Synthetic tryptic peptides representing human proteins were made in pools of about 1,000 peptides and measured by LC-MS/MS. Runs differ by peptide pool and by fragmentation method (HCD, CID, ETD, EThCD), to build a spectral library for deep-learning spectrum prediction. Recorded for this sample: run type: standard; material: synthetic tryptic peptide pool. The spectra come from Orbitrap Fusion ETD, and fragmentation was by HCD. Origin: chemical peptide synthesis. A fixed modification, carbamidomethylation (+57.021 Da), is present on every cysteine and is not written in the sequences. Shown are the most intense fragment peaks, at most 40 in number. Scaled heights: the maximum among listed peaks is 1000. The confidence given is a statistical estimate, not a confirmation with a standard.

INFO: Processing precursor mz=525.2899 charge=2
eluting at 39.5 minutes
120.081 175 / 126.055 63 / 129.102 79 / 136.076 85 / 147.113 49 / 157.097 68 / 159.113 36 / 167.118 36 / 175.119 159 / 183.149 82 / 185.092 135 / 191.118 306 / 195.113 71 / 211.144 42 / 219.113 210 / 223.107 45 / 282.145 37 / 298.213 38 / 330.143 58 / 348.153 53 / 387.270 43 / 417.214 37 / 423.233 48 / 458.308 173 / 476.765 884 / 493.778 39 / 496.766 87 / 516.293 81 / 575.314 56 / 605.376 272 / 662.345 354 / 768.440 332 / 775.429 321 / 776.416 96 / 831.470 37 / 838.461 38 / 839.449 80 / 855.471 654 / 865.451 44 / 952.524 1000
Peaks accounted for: 120.081 is Imm-F; 136.076 is Imm-Y; 157.097 is internal PS-CO; 167.118 is a2; 175.119 is y1; 185.092 is internal PS; 191.118 is internal FA-CO; 195.113 is b2; 219.113 is internal FA; 282.145 is b3; 330.143 is internal PSY-H2O; 348.153 is internal PSY; 387.270 is y3; 458.308 is y4; 476.765 is y8²⁺; 605.376 is y5; 768.440 is y6; 855.471 is y7; 952.524 is y8
Sequence: PPSYFAIVR [0.99]
Theoretical neutral mass: 1048.5706 Da
Precursor error: -5.1 ppm
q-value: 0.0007
Measured neutral mass: 1048.565 Da
Cleavage: one end was not made by the enzyme
Order taken from the database: I7-V8